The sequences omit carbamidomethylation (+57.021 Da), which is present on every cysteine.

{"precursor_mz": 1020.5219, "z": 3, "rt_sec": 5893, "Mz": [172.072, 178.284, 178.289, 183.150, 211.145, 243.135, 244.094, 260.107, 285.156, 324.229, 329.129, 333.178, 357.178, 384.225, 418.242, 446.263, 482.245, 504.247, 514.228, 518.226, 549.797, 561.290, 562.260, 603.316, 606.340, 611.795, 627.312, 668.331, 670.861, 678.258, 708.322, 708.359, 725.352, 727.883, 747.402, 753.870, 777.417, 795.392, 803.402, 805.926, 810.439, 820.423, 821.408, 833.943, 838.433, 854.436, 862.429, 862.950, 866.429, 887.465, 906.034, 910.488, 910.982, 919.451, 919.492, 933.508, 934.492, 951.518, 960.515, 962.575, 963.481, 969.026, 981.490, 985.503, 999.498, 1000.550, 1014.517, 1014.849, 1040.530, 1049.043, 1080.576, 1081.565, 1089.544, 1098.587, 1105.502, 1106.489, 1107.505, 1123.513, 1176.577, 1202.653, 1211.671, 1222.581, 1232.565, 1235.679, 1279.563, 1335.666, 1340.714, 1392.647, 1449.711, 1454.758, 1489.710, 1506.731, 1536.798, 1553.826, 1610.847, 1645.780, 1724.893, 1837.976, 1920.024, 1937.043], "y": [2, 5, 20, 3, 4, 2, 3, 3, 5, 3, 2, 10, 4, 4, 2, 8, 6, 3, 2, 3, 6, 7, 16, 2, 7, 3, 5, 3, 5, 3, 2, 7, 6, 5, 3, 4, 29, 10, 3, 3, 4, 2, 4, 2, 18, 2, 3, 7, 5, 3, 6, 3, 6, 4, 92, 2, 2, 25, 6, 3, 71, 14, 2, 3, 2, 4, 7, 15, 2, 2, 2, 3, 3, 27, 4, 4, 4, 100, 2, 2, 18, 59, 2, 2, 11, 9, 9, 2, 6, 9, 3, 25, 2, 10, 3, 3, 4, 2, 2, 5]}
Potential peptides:
1. LPLDDNGILFIENVGNLVCPASFDLGEK (prob. 80%)
2. PLLDDNGILFIENVGNLVCPASFDLGEK (prob. 15%)
Precursor neutral mass: 3058.544 Da
Peak identities (first sequence):
172.072 internal NG
183.150 a2
211.145 b2
243.135 internal IE
244.094 internal EN
260.107 internal VC
285.156 internal NGI
324.229 b3
329.129 internal CPA
333.178 y3
357.178 internal IEN
384.225 internal VGNL
446.263 y4
482.245 y9 2+
504.247 internal FIEN
518.226 internal PASFD
561.290 y5
562.260 y10 2+
611.795 y11 2+
668.331 b6
708.322 b7-NH3
708.359 y6
725.352 b7
753.870 y14 2+
795.392 y7
803.402 y15 2+
810.439 a8
820.423 b8-H2O
821.408 b8-NH3
838.433 b8
866.429 y8
933.508 b9-H2O
934.492 b9-NH3
951.518 b9
963.481 y9
981.490 y18 2+
1014.517 precursor-H2O 3+
1014.849 precursor-NH3 3+
1080.576 b10-H2O
1081.565 b10-NH3
1098.587 b10
1105.502 y10-H2O
1106.489 y10-NH3
1123.513 y10
1211.671 b11
1222.581 y11
1335.666 y12
1340.714 b12
1449.711 y13
1454.758 b13
1489.710 y14-NH3
1506.731 y14
1536.798 b14-NH3
1553.826 b14
1610.847 b15
1724.893 b16
1837.976 b17
1920.024 b18-NH3
1937.043 b18

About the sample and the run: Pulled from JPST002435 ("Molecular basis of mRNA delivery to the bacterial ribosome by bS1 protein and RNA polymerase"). The biological source of the sample is Escherichia coli. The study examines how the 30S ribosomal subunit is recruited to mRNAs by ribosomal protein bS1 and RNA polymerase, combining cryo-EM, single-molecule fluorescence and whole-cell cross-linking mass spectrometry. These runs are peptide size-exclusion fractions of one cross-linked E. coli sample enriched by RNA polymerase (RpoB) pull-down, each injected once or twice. Sample conditions: fraction: peptide SEC fraction 6. The proteins were cleaved with trypsin. The peptide ions were fragmented by HCD; the mass spectrometer was Orbitrap Fusion Lumos.